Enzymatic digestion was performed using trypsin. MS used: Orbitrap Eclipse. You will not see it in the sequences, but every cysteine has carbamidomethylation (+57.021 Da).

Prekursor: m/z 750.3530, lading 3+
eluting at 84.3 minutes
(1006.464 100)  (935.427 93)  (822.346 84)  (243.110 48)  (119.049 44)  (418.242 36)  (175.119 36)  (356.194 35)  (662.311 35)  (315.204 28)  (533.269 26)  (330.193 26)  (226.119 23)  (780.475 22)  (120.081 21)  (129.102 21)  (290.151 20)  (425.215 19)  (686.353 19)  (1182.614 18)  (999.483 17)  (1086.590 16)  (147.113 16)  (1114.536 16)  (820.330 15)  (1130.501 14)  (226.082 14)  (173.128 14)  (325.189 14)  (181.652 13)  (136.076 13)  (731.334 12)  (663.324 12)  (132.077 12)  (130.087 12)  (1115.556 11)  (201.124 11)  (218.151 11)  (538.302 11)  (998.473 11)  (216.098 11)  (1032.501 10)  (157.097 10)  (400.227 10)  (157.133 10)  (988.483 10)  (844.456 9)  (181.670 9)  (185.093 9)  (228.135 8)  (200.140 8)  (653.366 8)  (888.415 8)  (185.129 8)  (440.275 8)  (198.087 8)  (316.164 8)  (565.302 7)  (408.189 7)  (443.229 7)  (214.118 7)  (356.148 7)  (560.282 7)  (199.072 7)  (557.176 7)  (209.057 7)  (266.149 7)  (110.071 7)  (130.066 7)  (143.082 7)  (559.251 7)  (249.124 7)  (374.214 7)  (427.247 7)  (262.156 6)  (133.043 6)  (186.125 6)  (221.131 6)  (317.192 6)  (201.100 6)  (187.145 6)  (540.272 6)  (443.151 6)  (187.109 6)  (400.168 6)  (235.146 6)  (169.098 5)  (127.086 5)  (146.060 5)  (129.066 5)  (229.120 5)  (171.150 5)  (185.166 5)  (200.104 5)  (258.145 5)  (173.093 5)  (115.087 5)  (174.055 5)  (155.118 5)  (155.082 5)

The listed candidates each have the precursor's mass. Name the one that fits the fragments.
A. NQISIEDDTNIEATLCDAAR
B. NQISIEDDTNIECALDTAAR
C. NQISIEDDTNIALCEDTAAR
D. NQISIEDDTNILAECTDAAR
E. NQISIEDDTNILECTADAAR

C fits best.

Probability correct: 0.99
Assigned peaks: internal AA-CO = 115.087 | immonium C(cam) = 133.043 | internal AA = 143.082 | internal TA-H2O = 155.082 | internal IA-CO = 157.133 | internal TA = 173.093 | internal IS-CO = 173.128 | y1 = 175.119 | internal IA = 185.129 | internal TN-H2O = 198.087 | internal NI-CO = 200.140 | internal IS = 201.124 | internal TN = 216.098 | b2-NH3 = 226.082 | internal NI = 228.135 | b2 = 243.110 | y3 = 317.192 | b3 = 356.194 | y4-H2O = 400.227 | y4 = 418.242 | b4-H2O = 425.215 | b4 = 443.229 | y5 = 533.269 | b5-H2O = 538.302 | y10++ = 560.282 | y6 = 662.311 | y7 = 822.346 | y8 = 935.427 | y9 = 1006.464 | b10 = 1130.501